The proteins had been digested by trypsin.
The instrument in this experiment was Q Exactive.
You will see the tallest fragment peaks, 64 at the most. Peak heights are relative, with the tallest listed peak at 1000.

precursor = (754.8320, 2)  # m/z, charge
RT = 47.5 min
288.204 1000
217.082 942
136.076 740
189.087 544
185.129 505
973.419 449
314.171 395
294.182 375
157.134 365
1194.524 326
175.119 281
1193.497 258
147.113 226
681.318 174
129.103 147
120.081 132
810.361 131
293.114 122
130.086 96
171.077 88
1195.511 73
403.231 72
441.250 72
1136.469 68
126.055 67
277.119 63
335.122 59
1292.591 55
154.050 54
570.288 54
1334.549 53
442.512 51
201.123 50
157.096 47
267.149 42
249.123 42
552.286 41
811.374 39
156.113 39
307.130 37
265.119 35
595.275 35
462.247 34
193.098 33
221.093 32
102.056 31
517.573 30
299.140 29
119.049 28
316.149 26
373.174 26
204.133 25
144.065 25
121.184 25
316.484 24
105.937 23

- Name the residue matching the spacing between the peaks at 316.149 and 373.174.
  Delta = 57.025; match: glycine (G) (residue mass 57.021).

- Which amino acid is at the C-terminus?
  Arginine [R].

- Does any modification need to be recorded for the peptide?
  Modifications to report: none.

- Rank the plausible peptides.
  1. SEVGYYEYDDIR - secure

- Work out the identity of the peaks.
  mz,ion
102.06,imm E
129.10,VG-CO internal
136.08,imm Y
157.10,VG internal
175.12,y1
189.09,a2
193.10,GY-CO internal
217.08,b2
221.09,GY internal
265.12,YE-CO internal
288.20,y2
293.11,YE internal
316.15,b3
373.17,b4
403.23,y3
681.32,y5
810.36,y6
973.42,y7
1136.47,y8
1193.50,y9
1292.59,y10
1334.55,b11

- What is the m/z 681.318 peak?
  m/z 681.318 is assigned as y5, that is, the last 5 residues (YDDIR), charge 1+.

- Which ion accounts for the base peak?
  Peak m/z 288.204 -> y2: the last 2 residues (IR), charge 1+.